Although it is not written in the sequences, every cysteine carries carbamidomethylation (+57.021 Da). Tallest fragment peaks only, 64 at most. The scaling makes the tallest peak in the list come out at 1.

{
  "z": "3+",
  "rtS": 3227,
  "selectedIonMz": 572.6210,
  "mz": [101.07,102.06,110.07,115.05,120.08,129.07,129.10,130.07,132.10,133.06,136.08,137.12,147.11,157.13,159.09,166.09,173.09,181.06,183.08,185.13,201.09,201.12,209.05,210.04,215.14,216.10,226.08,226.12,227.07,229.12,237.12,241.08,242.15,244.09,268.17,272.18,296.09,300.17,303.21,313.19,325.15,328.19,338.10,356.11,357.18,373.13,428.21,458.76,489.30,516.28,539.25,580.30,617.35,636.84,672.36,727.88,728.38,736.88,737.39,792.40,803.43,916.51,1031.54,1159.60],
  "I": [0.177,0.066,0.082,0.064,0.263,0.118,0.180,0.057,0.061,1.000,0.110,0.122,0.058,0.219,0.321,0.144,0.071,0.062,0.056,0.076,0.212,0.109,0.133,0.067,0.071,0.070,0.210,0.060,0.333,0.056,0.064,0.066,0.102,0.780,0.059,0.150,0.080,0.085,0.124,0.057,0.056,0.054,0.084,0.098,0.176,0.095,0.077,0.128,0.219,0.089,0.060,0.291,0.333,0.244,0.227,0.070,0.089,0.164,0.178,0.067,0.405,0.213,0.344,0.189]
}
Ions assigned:
* 244.09 = b2
* 803.43 = y5
* 1031.54 = y7
* 227.07 = b2-NH3
* 617.35 = y4
* 159.09 = immonium W
* 580.30 = y8^2
* 636.84 = y9^2
* 672.36 = y10^2
* 489.30 = y3
* 157.13 = int(AI-CO)
* 916.51 = y6
* 201.09 = int(EA)
* 226.08 = b2-H2O
* 1159.60 = y8
* 129.10 = y1-H2O
* 737.39 = y11^2 13C
* 101.07 = immonium Q
* 357.18 = int(IQD)
* 736.88 = y11^2
* 272.18 = int(LW-CO)
* 458.76 = y6^2
* 303.21 = y2
* 201.12 = int(DL-CO)
* 242.15 = int(IQ)
* 356.11 = b3-NH3
* 373.13 = b3
* 516.28 = y7^2
* 728.38 = y11-H2O^2 13C
* 300.17 = int(LW)
* 428.21 = int(AIQD)
* 185.13 = int(AI)
* 173.09 = int(EA-CO)
* 216.10 = a2
* 727.88 = y11-H2O^2
* 792.40 = y12-NH3^2
* 102.06 = immonium E
* 539.25 = b5-H2O
* 147.11 = y1
* 313.19 = int(AIQ)
* 183.08 = int(EA-H2O)
* 229.12 = int(DL)
Best candidate: DQEAIQDLWQWRK
Assignment confidence: firm
Other possibilities: nothing close
Modifications: none | Elemental formula: C77H114N22O23 | Precursor mass error: -0.9 ppm | Bonds covered: 11 of 12 | Neutral mass: 1714.841 Da

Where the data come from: The sample was taken from Homo sapiens. Experimental condition: material: cell lysate; method: SILAC, Q Exactive; silac pair: MCF-10A vs MCF-7. Fragmentation | HCD.